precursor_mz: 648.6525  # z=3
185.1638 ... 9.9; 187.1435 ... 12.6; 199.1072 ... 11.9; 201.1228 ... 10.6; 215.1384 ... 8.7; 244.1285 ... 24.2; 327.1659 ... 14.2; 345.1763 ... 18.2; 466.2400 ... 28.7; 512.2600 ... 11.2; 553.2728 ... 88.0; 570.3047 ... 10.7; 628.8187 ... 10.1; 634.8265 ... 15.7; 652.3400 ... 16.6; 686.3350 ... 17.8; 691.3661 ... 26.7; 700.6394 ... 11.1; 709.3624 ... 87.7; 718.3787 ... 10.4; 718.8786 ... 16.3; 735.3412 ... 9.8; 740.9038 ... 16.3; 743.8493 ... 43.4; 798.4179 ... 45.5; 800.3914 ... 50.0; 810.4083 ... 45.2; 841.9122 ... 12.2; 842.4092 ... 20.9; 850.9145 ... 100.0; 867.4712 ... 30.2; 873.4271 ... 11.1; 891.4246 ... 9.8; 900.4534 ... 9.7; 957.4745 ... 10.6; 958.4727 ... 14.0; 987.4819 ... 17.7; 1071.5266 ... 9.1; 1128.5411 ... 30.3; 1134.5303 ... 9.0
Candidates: {"SGVTLDDKGNFTGVSGAYR": "almost certain, 99%"}
Precursor error: -1.4 ppm
Backbone bonds with an ion: 14 of 18
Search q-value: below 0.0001
Protein match: 5'-nucleotidase, C-terminal domain protein (CLOSTASPAR_00285, C0CTI7)
Species: [Clostridium] asparagiforme
Residues the ladder does not order: S1-G2, G16-R19
Fragment ions:
185.1638 ... 9.9 = none; 187.1435 ... 12.6 = int TL-CO; 199.1072 ... 11.9 = none; 201.1228 ... 10.6 = int VT; 215.1384 ... 8.7 = int TL; 244.1285 ... 24.2 = b3; 327.1659 ... 14.2 = b4-H2O; 345.1763 ... 18.2 = b4; 466.2400 ... 28.7 = y4; 512.2600 ... 11.2 = none; 553.2728 ... 88.0 = y5; 570.3047 ... 10.7 = none; 628.8187 ... 10.1 = y12²⁺; 634.8265 ... 15.7 = none; 652.3400 ... 16.6 = y6; 686.3350 ... 17.8 = y13²⁺; 691.3661 ... 26.7 = none; 700.6394 ... 11.1 = none; 709.3624 ... 87.7 = y7; 718.3787 ... 10.4 = none; 718.8786 ... 16.3 = none; 735.3412 ... 9.8 = y14-NH3²⁺; 740.9038 ... 16.3 = none; 743.8493 ... 43.4 = y14²⁺; 798.4179 ... 45.5 = none; 800.3914 ... 50.0 = y15²⁺; 810.4083 ... 45.2 = y8; 841.9122 ... 12.2 = y16-H2O²⁺; 842.4092 ... 20.9 = y16-H2O²⁺ isotope; 850.9145 ... 100.0 = y16²⁺; 867.4712 ... 30.2 = none; 873.4271 ... 11.1 = b9; 891.4246 ... 9.8 = none; 900.4534 ... 9.7 = y17²⁺; 957.4745 ... 10.6 = y9; 958.4727 ... 14.0 = none; 987.4819 ... 17.7 = none; 1071.5266 ... 9.1 = y10; 1128.5411 ... 30.3 = y11; 1134.5303 ... 9.0 = b11

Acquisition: Sample details: material: cell lysate; treatment: vehicle (DMSO); time: 4 h. The proteins were cleaved with trypsin. The experiment used Orbitrap Fusion as its mass spectrometer.